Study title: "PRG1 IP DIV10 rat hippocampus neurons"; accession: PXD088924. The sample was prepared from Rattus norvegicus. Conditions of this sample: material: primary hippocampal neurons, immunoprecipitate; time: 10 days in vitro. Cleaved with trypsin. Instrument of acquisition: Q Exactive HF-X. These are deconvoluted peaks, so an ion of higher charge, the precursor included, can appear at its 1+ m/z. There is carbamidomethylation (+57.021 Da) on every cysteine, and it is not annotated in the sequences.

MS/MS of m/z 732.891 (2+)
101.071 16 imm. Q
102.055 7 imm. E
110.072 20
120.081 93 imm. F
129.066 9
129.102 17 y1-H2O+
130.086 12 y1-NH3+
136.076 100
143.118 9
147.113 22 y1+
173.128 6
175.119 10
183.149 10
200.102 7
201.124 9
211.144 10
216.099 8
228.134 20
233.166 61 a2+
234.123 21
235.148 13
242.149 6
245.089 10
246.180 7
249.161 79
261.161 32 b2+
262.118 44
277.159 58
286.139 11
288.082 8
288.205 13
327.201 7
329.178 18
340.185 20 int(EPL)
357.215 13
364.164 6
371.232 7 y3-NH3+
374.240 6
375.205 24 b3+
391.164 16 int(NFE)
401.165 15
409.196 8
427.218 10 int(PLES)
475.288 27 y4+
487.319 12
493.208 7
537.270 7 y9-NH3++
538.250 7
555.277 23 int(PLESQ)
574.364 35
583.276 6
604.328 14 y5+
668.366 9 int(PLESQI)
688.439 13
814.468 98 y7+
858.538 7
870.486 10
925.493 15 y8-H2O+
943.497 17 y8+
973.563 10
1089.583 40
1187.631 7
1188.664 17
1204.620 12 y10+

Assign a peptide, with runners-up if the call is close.
IFNFEPLESQIK
Reliability: 0.99
Alternative assignments: none

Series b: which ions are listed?
b2 and b3.

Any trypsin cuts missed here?
No.

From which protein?
Ubiquitin-like modifier activating enzyme 6 (Uba6, A0ABK0LTY5), residues 560 to 571.

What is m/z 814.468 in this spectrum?
Identity of m/z 814.468: y7+ - the last 7 residues (PLESQIK), charge 1+.